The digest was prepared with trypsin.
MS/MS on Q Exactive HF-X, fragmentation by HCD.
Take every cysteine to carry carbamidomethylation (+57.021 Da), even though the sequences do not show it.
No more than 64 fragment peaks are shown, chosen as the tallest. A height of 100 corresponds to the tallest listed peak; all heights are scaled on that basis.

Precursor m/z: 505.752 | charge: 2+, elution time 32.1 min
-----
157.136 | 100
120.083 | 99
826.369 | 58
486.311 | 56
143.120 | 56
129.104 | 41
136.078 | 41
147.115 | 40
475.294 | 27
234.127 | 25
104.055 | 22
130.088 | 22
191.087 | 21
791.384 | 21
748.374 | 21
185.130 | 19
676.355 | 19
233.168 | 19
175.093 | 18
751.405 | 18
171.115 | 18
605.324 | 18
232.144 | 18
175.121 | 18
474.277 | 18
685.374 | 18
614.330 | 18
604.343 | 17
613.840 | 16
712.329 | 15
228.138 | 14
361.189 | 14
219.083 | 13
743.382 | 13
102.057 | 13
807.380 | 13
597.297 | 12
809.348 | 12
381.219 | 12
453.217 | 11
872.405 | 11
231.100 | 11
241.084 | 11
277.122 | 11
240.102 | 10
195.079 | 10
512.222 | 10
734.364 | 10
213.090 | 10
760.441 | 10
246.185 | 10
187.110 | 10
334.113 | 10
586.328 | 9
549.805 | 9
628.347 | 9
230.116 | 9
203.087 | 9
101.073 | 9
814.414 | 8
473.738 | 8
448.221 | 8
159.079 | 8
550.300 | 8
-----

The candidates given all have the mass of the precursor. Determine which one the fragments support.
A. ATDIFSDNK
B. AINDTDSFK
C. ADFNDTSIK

B, namely AINDTDSFK.

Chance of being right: 99%
Peak assignments:
a2: 157.136
imm(F): 120.083
y7: 826.369
y1-H2O: 129.104
y1: 147.115
y1-NH3: 130.088
b2: 185.130
y6: 712.329
y5: 597.297
y7-NH3: 809.348
y3: 381.219
Apparently also in the isolation window: M[+15.9949]ADAMIEGR [z=2] - y1 175.121, b2 219.083, y2 232.144, b3 334.113, y3 361.189, y4 474.277, y6 676.355, y7 791.384